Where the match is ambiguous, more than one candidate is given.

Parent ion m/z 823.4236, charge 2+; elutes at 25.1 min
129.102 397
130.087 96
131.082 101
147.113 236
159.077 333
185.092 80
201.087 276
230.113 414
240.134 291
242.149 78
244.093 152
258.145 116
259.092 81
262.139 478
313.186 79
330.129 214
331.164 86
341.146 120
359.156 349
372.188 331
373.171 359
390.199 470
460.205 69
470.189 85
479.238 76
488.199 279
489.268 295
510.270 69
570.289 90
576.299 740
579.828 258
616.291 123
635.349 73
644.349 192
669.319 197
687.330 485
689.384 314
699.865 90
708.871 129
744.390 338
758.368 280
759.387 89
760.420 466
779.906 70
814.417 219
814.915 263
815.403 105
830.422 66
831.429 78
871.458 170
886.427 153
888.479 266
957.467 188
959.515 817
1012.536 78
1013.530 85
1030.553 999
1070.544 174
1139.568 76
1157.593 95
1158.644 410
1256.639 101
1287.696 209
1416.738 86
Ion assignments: 147.113 [y1 +K], 262.139 [y2 +D], 390.199 [y3 +Q], 489.268 [y4 +V], 576.299 [y5 +S], 689.384 [y6 +L], 760.420 [y7 +A], 888.479 [y8 +Q], 959.515 [y9 +A], 1030.553 [y10 +A], 1158.644 [y11 +K], 579.828 [y11++], 1287.696 [y12 +E], 644.349 [y12++], 1416.738 [y13 +E], 708.871 [y13++], 744.390 [y14++ +A], 779.906 [y15++ +A], 159.077 [b2 +SA], 230.113 [b3 +A], 359.156 [b4 +E], 488.199 [b5 +E], 616.291 [b6 +K], 687.330 [b7 +A], 758.368 [b8 +A], 886.427 [b9 +Q], 957.467 [b10 +A], 479.238 [b10++], 1070.544 [b11 +L], 1256.639 [b13 +SV], 129.102 [y1-H2O], 130.087 [y1-NH3], 372.188 [y3-H2O], 373.171 [y3-NH3], 871.458 [y8-NH3], 1012.536 [y10-H2O], 1013.530 [y10-NH3], 635.349 [y12-H2O++], 699.865 [y13-H2O++], 341.146 [b4-H2O], 470.189 [b5-H2O], 669.319 [b7-H2O], 1139.568 [b12-H2O], 570.289 [b12-H2O++], 131.082 [a2], 331.164 [a4], 460.205 [a5], 814.417 [precursor-H2O++], 814.915 [precursor-NH3++], 201.087 [internal AE], 240.134 [internal EK-H2O], 244.093 [internal QD], 258.145 [internal EK], 259.092 [internal EE], 313.186 [internal QAL], 330.129 [internal AEE]
Suggested sequence: SAAEEKAAQALSVQDK
Probability correct: 99%
Mods: none
Chemical formula: C68H116N20O27
Mass error: +0.5 ppm
Bonds covered: 15 of 15
Order not fixed by the main ion series: none

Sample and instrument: Experimental condition: run type: standard. Precursor fragmentation: HCD. The sample consists of synthetic peptides.